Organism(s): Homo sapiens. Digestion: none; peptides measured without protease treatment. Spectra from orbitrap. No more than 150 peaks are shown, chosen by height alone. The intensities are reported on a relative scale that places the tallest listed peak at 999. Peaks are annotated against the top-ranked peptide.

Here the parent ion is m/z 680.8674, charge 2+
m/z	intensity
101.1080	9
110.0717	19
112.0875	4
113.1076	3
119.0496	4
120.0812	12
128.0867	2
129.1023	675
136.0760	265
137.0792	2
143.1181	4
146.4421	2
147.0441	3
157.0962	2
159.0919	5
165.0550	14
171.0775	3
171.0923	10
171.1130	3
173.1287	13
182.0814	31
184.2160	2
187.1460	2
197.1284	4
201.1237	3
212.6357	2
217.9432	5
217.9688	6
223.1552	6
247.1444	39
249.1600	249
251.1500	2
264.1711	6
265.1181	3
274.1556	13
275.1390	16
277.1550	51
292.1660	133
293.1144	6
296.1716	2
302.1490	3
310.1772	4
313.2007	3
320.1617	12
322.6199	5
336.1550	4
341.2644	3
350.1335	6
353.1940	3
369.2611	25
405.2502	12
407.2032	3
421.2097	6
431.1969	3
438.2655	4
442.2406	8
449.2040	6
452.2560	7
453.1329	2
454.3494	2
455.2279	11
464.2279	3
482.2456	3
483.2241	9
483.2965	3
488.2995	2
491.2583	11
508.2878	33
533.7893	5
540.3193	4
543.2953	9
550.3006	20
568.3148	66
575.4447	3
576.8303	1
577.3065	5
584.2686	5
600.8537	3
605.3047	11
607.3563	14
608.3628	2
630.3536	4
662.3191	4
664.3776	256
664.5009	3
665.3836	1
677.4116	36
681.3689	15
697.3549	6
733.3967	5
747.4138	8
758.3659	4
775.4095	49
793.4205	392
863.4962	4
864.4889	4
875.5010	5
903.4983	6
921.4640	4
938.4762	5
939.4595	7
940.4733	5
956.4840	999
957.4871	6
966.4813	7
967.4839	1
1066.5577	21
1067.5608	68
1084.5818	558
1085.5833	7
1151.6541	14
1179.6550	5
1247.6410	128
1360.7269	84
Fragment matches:
mz,ion
182.0814,y1+ +Y
508.2878,y4+ +RGL
607.3563,y5+ +V
664.3776,y6+ +G
793.4205,y7+ +E
956.4840,y8+ +Y
1084.5818,y9+ +K
1247.6410,y10+ +Y
277.1550,b2+ +IY
405.2502,b3+ +K
568.3148,b4+ +Y
697.3549,b5+ +E
533.7893,b9++
1179.6550,b10+ +L
491.2583,y4-NH3+
775.4095,y7-H2O+
938.4762,y8-H2O+
939.4595,y8-NH3+
1067.5608,y9-NH3+
550.3006,b4-H2O+
249.1600,a2+
540.3193,a4+
1151.6541,a10+
1360.7269,parent+
129.1023,int. GV-CO
143.1181,int. GL-CO
157.0962,int. GV
171.1130,int. GL
264.1711,int. YK-CO
265.1181,int. YE-CO
292.1660,int. YK
293.1144,int. YE
313.2007,int. GVR
350.1335,int. YEG
421.2097,int. KYE
442.2406,int. EGVR
449.2040,int. YEGV
455.2279,int. YKY
584.2686,int. YKYE
101.1080,K immonium
112.0875,R-NH3 immonium
136.0760,Y immonium
137.0792,Y immonium isotope
608.3628,y5+ isotope
665.3836,y6+ isotope
957.4871,y8+ isotope
1085.5833,y9+ isotope
First choice: IYKYEGVRGLY (prob. 99%)
Formula: C65H97N15O17; Source protein: Solute carrier family 25 member 32 (SLC25A32, Q9H2D1); Protein's organism: Homo sapiens; Precursor neutral mass: 1359.720 Da; Residues the ladder does not order: R8-G9